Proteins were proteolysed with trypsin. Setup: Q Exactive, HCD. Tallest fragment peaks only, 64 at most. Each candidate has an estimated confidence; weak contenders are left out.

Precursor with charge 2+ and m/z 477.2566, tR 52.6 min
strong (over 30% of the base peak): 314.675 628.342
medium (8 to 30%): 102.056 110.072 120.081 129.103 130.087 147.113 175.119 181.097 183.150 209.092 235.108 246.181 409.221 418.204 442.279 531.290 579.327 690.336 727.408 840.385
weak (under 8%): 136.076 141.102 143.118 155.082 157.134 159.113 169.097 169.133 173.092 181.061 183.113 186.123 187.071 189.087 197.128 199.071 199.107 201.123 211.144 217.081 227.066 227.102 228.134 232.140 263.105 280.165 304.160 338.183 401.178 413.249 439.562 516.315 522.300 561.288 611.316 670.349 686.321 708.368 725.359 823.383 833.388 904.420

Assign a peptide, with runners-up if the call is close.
{"EPVPINER": "secure"}

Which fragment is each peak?
102.056 is a1; 169.133 is int(PV-CO); 175.119 is y1; 183.150 is int(PI-CO); 197.128 is int(PV); 199.107 is a2; 209.092 is b2-H2O; 211.144 is int(PI); 227.102 is b2; 228.134 is int(IN); 304.160 is y2; 314.675 is y5 2+; 401.178 is y3-NH3; 418.204 is y3; 531.290 is y4; 611.316 is y5-NH3; 628.342 is y5; 727.408 is y6

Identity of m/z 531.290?
m/z 531.290 represents y4, namely the last 4 residues (INER), charge 1+.

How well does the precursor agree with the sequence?
The theoretical value, m/z 477.2562, yields a relative error of +0.9 ppm.

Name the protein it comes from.
alpha-1,2-Mannosidase (MAN1B1, A0A8V1ABV1, Gallus gallus), residues 218 to 225.